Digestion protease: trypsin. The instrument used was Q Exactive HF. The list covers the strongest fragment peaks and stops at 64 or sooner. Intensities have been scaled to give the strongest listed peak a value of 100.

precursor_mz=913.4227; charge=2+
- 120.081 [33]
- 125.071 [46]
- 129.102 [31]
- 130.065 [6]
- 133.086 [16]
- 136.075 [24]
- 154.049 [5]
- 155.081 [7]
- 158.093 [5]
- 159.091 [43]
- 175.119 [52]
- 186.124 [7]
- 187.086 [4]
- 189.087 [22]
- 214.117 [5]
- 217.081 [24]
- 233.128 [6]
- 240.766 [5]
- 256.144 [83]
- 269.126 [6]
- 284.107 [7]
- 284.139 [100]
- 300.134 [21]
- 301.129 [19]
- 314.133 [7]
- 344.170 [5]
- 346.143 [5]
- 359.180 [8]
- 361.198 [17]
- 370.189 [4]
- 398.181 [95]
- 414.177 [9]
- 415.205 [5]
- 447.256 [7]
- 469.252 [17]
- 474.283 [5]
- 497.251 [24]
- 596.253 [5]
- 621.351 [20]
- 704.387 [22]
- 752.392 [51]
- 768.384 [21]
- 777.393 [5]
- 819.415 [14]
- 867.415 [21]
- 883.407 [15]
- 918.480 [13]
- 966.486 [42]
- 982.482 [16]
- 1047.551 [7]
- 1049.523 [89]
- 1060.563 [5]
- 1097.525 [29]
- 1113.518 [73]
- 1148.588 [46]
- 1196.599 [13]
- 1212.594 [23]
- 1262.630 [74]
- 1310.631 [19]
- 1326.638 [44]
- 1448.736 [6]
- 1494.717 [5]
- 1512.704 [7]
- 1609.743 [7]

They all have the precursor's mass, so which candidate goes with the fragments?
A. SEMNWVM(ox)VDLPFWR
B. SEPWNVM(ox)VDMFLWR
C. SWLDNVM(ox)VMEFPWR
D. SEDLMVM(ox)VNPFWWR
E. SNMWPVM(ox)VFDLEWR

SEPWNVM(ox)VDMFLWR, choice B. How many b and y ions match? 4 for A, 14 for B, 2 for C, 5 for D and 2 for E.

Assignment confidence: probable
Runners-up: SEPWNVMVDM(ox)FLWR [unlikely]
Matched peaks (first sequence): 120.081 immonium F | 158.093 y_1-17 | 159.091 immonium W | 175.119 y_1 | 189.087 a_2 | 217.081 b_2 | 314.133 b_3 | 344.170 y_2-17 | 346.143 int VDM | 361.198 y_2 | 398.181 int PWN | 474.283 y_3 | 497.251 int PWNV | 596.253 b_5-18 | 621.351 y_4 | 752.392 y_5 | 867.415 y_6 | 966.486 y_7 | 1049.523 y_8-64 | 1113.518 y_8 | 1148.588 y_9-64 | 1212.594 y_9 | 1262.630 y_10-64 | 1326.638 y_10 | 1494.717 y_11-18 | 1512.704 y_11 | 1609.743 y_12